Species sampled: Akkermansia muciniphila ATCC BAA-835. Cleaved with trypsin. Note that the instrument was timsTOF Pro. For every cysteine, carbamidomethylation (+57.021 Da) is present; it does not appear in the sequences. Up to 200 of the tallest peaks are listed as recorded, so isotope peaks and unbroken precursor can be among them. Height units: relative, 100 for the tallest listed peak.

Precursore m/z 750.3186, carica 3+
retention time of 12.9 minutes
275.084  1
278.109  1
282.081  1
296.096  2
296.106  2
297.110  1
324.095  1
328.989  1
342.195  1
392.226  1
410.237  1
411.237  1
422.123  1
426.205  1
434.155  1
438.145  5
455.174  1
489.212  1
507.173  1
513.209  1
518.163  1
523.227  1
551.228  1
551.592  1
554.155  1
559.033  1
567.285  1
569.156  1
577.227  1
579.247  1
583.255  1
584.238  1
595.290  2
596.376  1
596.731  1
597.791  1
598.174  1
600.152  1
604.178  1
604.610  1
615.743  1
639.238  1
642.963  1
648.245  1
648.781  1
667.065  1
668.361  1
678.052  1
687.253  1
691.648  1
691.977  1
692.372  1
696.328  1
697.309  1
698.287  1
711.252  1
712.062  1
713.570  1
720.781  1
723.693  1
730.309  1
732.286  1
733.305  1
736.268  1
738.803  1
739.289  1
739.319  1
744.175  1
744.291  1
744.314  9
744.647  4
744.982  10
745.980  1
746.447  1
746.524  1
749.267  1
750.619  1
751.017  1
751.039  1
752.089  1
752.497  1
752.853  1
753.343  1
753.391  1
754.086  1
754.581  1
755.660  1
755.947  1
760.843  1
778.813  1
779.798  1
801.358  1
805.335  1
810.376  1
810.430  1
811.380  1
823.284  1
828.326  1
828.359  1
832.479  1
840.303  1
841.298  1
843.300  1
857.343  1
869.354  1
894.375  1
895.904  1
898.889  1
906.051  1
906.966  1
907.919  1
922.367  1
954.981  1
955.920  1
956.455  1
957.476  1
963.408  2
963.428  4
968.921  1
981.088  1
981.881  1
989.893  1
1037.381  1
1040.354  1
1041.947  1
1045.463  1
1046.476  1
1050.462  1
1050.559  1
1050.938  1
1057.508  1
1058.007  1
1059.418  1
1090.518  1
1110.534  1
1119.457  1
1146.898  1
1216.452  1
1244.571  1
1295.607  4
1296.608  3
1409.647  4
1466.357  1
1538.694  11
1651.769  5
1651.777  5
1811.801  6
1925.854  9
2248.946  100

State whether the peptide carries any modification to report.
Negative.

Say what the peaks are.
- 2248.946: prec
- 1538.694: y(13)
- 744.982: prec-H2O+++ iso2
- 744.314: prec-H2O+++
- 1925.854: y(16)
- 1811.801: y(15)
- 1651.777: y(14)
- 438.145: b(3)
- 1295.607: y(11)
- 744.647: prec-H2O+++ iso1
- 963.428: y(16)++
- 1409.647: y(12)
- 1296.608: y(11) iso1
- 296.106: a(2)
- 595.290: y(5)
- 604.610: y(15)+++
- 956.455: y(8)
- 720.781: b(11)++
- 711.252: b(5)
- 297.110: a(2) iso1
- 324.095: b(2)
- 760.843: y(13)-H2O++
- 551.228: internal YNCI
- 696.328: y(12)-H2O++
- 598.174: b(4)
- 596.731: b(9)++
- 597.791: y(10)++
- 1057.508: y(9)
- 840.303: b(6)
- 1037.381: b(8)-H2O

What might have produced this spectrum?
CYNCIENTHTFDVADHPR
Match confidence: 0.99